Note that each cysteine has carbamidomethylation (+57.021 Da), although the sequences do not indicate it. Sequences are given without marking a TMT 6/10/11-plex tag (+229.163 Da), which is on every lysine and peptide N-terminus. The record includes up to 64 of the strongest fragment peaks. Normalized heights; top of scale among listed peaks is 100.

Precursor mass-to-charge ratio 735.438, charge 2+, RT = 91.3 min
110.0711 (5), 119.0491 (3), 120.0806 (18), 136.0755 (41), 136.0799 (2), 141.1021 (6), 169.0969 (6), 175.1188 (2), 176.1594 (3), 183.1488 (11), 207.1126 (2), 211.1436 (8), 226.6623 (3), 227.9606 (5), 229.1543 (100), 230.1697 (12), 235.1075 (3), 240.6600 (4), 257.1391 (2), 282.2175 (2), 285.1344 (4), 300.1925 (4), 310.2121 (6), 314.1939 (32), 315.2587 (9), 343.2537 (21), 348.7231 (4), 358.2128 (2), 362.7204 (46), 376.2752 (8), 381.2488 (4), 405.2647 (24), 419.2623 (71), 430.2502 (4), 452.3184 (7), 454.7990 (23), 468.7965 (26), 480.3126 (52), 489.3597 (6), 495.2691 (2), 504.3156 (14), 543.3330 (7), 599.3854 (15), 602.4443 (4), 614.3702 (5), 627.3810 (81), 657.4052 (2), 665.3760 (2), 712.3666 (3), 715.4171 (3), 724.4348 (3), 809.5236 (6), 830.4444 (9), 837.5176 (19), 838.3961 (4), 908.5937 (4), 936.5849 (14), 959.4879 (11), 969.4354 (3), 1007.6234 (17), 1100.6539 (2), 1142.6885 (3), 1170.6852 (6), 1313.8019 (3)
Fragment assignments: 229.1543 is y2 | 300.1925 is y3 | 343.2537 is b1 | 480.3126 is b2 | 627.3810 is b3 | 724.4348 is b4 | 837.5176 is b5 | 419.2623 is b5^2 | 936.5849 is b6 | 468.7965 is b6^2 | 1007.6234 is b7 | 504.3156 is b7^2 | 1170.6852 is b8 | 211.1436 is y2-H2O | 315.2587 is a1 | 452.3184 is a2 | 599.3854 is a3 | 809.5236 is a5 | 908.5937 is a6 | 1142.6885 is a8 | 141.1021 is internal AP-CO | 169.0969 is internal AP | 207.1126 is internal AY-CO | 235.1075 is internal AY | 257.1391 is internal HF-CO | 285.1344 is internal HF | 310.2121 is internal PLV | 358.2128 is internal FPL | 381.2488 is internal PLVA | 495.2691 is internal HFPL | 110.0711 is imm H | 120.0806 is imm F | 136.0755 is imm Y | 230.1697 is whole tag
Suggested sequence: IHFPLVAYAPL
Assignment confidence: 99%
Next best: none found
Modifications: only the fixed ones; Elemental formula: C71[13C]4H113N14[15N]O15; Calculated monoisotopic mass: 1468.8645 Da; Explained intensity: 71%; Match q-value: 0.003; Source protein: Tubulin alpha-4 chain (alphaTub67C, P06606); Protein positions: 276-286; Taxon: Drosophila melanogaster; Neutral mass: 1468.861 Da

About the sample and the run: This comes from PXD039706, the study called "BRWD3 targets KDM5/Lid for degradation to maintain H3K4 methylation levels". Species sampled: Drosophila melanogaster. Recorded for this sample: material: embryos; time: 18-24 h after egg laying; extract: anti-HA immunoprecipitation; mixed conditions: BRWD3-HA IP and Oregon-R control IP, 3 replicates each. For digestion, trypsin was used. Spectra from Orbitrap Fusion, fragmentation method HCD.